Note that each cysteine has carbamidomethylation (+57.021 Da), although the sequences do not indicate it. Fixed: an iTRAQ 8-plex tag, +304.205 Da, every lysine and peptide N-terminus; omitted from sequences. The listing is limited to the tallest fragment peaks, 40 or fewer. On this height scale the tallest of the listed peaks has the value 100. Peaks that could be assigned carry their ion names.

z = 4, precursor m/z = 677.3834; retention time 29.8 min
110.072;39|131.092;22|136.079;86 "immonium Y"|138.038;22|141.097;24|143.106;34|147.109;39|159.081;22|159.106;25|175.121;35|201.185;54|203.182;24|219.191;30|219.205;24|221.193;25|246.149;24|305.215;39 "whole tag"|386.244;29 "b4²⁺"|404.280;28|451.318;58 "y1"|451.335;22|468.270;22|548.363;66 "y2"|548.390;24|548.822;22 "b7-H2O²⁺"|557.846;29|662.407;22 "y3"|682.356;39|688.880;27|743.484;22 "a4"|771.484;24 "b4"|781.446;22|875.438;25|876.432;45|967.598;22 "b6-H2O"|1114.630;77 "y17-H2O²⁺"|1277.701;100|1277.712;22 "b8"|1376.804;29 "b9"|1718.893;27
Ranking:
1. RNPVLTEYVVQDLNVNPK, very likely, 90%
Modified residues: only the fixed ones
Mass error: -10.4 ppm
Explained intensity: 38%
Observed mass: 2705.504 Da
Residues the ladder does not order: R1-V4, L5-Y8, V10-V15

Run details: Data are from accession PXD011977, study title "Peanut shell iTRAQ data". The sample analysed here came from Arachis hypogaea. Sample details: run type: fraction series; material: shell; extract: high-pH reversed-phase peptide fraction; itraq channels: mixed treatment conditions. The protease here was trypsin. Spectra were acquired on TripleTOF 5600.